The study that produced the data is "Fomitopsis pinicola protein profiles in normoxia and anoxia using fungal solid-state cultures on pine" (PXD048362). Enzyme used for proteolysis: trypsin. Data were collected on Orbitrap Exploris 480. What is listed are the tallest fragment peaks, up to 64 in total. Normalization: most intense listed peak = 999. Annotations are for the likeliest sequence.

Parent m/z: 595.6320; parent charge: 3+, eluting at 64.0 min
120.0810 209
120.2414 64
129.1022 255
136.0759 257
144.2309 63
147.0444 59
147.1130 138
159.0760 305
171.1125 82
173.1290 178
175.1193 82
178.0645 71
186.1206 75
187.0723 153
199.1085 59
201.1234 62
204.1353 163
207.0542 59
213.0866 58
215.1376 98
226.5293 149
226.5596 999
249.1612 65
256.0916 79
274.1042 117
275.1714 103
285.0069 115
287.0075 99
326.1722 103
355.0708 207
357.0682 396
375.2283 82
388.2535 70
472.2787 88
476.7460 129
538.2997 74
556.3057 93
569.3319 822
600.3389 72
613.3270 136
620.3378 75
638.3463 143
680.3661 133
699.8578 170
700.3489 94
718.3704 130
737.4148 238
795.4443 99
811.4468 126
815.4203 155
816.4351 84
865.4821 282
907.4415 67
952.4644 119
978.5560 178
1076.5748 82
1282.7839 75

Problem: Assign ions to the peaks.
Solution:
| m/z | ion |
|---|---|
| 147.1130 | y1 +K |
| 204.1353 | y2 +G |
| 275.1714 | y3 +A |
| 388.2535 | y4 +I |
| 600.3389 | y6 +PD |
| 815.4203 | y9 +GSA |
| 476.7460 | y10++ +H |
| 699.8578 | y14++ |
| 187.0723 | b2 +DA |
| 274.1042 | b3 +S |
| 129.1022 | y1-H2O |
| 186.1206 | y4-NH3++ |
| 256.0916 | b3-H2O |
| 952.4644 | b9-H2O |
| 159.0760 | a2 |
| 326.1722 | PDI internal |
| 120.0810 | imm. F |

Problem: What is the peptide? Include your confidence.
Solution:
* DASIFEAVHGSAPDIAGK (high, 99%)

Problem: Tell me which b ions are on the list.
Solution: b2 and b3.

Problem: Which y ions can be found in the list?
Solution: y1, y2, y3, y4, y6, y9, y10 and y14.

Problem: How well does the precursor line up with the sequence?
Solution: The calculated m/z is 595.6320, so the error is +0.1 ppm.

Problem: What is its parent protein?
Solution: Isocitrate dehydrogenase [NAD] subunit 2, mitochondrial (DAEQUDRAFT_701657, A0A165U438, Daedalea quercina), residues 293 to 310 (shared; other genes: 1).